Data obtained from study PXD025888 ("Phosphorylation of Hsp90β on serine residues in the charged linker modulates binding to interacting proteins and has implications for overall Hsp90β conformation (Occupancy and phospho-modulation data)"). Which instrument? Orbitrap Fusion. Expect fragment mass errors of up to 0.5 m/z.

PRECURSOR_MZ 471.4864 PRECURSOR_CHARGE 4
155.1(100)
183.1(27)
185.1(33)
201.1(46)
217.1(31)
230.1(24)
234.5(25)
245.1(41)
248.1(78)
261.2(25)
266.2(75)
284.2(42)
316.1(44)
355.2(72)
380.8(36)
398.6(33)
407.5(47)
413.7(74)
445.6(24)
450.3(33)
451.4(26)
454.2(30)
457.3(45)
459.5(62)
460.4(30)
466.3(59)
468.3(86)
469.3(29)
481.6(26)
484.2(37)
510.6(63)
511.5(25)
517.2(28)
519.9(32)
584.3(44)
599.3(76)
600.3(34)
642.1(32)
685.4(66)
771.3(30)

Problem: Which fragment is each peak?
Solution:
- y1 +K[Label:13C(6)15N(2)], 155.1
- y2 +E, 284.2
- y3 +A, 355.2
- y4 +E, 484.2
- y5 +D, 599.3
- b2 +EK[Label:13C(6)15N(2)], 266.2
- b12 3+, 510.6
- b2-H2O, 248.1
- b6-H2O, 771.3
- y5 iso1, 600.3

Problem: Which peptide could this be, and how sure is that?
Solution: EK[Label:13C(6)15N(2)]K[Label:13C(6)15N(2)]EEEK[Label:13C(6)15N(2)]MEVDEAEK[Label:13C(6)15N(2)] (very high)

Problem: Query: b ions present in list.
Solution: b2 and b12.

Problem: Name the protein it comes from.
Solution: 26S proteasome non-ATPase regulatory subunit 1 (PSMD1, Q99460), residues 847 to 861.

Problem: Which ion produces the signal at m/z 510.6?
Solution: m/z 510.6 is assigned as b12 3+, that is, the first 12 residues (EKKEEEKMEVDE), charge 3+.

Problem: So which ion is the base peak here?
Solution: m/z 155.1, ion y1, the last residue (K), charge 1+.